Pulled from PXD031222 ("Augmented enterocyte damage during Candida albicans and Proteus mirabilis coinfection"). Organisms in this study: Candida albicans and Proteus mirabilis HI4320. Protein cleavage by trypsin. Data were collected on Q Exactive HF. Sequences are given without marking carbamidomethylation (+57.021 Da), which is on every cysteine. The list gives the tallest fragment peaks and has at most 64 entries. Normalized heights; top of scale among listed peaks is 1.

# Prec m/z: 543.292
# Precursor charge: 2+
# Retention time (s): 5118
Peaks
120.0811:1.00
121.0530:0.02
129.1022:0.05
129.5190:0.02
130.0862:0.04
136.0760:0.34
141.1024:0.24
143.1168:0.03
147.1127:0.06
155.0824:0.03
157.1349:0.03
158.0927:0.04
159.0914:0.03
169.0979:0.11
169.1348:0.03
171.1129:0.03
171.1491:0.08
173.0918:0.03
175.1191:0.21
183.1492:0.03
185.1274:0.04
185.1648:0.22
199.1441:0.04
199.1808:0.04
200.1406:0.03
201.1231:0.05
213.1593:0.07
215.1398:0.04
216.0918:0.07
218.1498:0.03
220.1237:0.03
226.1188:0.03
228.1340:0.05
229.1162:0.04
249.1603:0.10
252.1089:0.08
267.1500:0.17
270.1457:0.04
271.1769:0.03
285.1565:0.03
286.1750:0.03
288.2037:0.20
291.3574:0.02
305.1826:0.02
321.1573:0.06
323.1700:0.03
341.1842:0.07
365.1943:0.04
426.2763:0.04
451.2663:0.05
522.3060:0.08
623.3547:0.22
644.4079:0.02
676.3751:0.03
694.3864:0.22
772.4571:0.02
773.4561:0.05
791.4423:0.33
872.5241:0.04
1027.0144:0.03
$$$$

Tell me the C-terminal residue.
That is arginine (R).

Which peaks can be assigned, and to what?
120.0811 → F immonium
136.0760 → Y immonium
141.1024 → int. PA-CO
155.0824 → int. AT-H2O
157.1349 → int. AL-CO
158.0927 → y(1)-NH3
169.0979 → int. PA
173.0918 → int. AT
175.1191 → y(1)
185.1274 → int. AL
267.1500 → a(2)
270.1457 → int. PAT
286.1750 → int. TAL
321.1573 → y(2)-NH3
341.1842 → int. PATA
451.2663 → y(3)
522.3060 → y(4)
623.3547 → y(5)
676.3751 → y(6)-H2O
694.3864 → y(6)
791.4423 → y(7)

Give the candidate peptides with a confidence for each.
FFPATALYR 0.98

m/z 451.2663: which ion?
Peak m/z 451.2663 -> y(3): the last 3 residues (LYR), charge 1+.

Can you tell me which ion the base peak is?
The ion at m/z 120.0811 is F immonium, corresponding to the immonium ion of phenylalanine.